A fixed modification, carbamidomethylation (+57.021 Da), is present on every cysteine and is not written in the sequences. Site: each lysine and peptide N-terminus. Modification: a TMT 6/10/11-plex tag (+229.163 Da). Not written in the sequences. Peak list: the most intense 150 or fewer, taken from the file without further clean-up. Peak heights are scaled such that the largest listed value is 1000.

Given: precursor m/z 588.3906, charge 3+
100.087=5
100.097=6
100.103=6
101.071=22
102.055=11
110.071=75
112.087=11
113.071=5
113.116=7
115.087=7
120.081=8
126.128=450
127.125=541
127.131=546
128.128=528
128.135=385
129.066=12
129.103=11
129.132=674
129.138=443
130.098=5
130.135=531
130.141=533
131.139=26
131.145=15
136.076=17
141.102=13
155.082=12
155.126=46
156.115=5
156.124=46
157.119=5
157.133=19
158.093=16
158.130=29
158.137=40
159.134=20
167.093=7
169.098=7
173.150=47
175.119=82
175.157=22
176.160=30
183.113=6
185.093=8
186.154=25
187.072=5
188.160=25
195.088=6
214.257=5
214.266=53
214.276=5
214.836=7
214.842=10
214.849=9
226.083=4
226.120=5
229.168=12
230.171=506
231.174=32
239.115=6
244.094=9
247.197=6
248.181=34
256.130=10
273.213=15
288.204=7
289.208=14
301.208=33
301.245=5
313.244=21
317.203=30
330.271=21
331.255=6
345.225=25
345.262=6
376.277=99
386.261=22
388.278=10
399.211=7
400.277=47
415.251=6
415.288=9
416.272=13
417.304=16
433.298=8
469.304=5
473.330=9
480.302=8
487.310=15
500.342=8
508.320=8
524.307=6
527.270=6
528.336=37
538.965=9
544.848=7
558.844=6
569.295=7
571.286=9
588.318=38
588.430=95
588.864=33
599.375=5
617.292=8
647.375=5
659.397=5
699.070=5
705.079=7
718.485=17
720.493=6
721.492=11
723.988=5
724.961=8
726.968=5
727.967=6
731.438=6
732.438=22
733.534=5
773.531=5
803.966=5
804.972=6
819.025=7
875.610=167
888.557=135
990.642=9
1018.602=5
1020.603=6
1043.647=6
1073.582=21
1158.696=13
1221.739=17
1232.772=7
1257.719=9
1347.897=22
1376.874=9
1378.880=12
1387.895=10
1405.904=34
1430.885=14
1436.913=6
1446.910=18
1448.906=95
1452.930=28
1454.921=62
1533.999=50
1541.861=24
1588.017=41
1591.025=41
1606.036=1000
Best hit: SVKDAAKK [0.90]
Modified residues: only the fixed ones | Chemical formula: C68[13C]16H147N15[15N]4O20 | Intensity explained: 65% | Bonds covered: 7 of 7 | Source protein: Charged multivesicular body protein 3 (CHMP3, Q9Y3E7) | Position in protein: 47-54 | Order not shown by the fragments: none
Peak labels:
y1 376.277
y2 733.534
y4 875.610
y5 990.642
y6 1347.897
y7++ 723.988
b1 317.203
b2 416.272
b3 773.531
b4 888.557
b5++ 480.302
b7 1387.895
y5-NH3++ 487.310
a1 289.208
a2 388.278
tag ion 230.171
reporter 126.128
reporter 127.125
reporter 127.131
reporter 128.128
reporter 128.135
reporter 129.132
reporter 129.138
reporter 130.135
reporter 130.141
reporter 131.139
reporter 131.145
tag ion iso1 231.174

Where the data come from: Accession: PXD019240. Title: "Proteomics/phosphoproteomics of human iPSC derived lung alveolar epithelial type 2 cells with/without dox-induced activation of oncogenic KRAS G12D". Species: Homo sapiens. Sample conditions: strain: iPSC line with NKX2-1 GFP and SFTPC tdTomato reporters; material: iPSC-derived alveolar epithelial type 2 cells; genotype: doxycycline-inducible KRAS G12D in AAVS1; extract: whole proteome; tmt mix: doxycycline vs vehicle. The sample was digested using trypsin. Instrument of acquisition: Q Exactive HF-X. Charge deconvolution was applied to those fragments whose charge was readable.